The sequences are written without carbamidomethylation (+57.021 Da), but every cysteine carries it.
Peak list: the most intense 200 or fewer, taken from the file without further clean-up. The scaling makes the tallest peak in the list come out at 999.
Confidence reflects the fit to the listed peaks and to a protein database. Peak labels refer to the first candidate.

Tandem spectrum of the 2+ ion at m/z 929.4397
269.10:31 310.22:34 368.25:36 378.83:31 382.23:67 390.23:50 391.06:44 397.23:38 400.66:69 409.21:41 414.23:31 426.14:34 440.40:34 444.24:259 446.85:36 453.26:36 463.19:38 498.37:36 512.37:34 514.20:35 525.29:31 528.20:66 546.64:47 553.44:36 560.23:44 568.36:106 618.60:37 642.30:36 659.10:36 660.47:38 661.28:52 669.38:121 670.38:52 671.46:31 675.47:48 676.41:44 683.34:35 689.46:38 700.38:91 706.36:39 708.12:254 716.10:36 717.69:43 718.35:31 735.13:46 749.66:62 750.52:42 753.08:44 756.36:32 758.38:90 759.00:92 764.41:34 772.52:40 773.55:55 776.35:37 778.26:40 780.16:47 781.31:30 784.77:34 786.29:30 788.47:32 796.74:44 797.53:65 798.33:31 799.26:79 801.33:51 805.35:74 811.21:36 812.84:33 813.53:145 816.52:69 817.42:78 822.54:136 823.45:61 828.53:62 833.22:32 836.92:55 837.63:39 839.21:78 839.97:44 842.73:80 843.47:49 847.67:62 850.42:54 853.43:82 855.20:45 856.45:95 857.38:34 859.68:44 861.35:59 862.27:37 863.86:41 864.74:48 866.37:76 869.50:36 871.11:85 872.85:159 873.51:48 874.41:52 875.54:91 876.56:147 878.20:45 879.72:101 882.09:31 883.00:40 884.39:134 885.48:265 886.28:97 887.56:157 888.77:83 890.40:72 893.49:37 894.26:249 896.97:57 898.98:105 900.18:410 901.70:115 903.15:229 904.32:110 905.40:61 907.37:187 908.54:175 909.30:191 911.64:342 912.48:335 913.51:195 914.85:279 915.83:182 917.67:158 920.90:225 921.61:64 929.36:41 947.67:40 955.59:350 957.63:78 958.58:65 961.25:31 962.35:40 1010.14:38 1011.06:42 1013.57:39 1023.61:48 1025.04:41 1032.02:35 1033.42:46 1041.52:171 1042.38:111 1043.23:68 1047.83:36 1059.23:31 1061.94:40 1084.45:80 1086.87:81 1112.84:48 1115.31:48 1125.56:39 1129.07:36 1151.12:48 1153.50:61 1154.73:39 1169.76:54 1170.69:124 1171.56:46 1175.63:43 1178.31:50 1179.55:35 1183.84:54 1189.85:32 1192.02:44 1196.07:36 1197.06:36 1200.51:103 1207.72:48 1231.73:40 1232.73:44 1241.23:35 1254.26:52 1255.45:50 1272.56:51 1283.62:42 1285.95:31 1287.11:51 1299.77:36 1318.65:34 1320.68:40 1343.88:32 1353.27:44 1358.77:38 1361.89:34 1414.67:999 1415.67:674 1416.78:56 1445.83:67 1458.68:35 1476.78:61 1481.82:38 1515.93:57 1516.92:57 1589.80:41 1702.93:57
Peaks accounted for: 269.10 y(2) +LH; 382.23 y(3) +L; 568.36 y(4) +W; 669.38 y(5) +T; 797.53 y(6) +Q; 912.48 y(7) +D; 1041.52 y(8) +E; 1170.69 y(9) +E; 1414.67 y(11) +PF; 708.12 y(11)²⁺; 758.38 y(12)²⁺ +T; 822.54 y(13)²⁺ +Q; 444.24 b(4); 817.42 b(7) +PFE; 1476.78 b(12); 1589.80 b(13) +L; 1702.93 b(14) +L; 813.53 y(13)-H2O²⁺; 871.11 y(14)-H2O²⁺; 426.14 b(4)-H2O; 1272.56 b(11)-H2O; 1458.68 b(12)-H2O; 913.51 y(7)+i; 1042.38 y(8)+i; 1415.67 y(11)+i
Best candidate: VDQTPFEEDQTWLLH (prob. 0.99)
Elemental formula: C84H120N20O28
Calculated monoisotopic mass: 1856.8581 Da
Source protein: LysM domain-containing protein (Tb05.45E22.300, Q57Z45)
Position in protein: 767-781
Protein's organism: Trypanosoma brucei
Order not shown by the fragments: V1-D2, P5-F6

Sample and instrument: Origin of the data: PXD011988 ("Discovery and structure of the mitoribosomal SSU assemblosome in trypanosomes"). This one is from Trypanosoma brucei brucei TREU927. Experimental condition: strain: TREU927; material: affinity-purified mitoribosomal small subunit assembly intermediate. The proteins underwent trypsin digestion. Acquired on LTQ Orbitrap Elite. Low-resolution MS/MS; allow 0.5 m/z on fragment masses.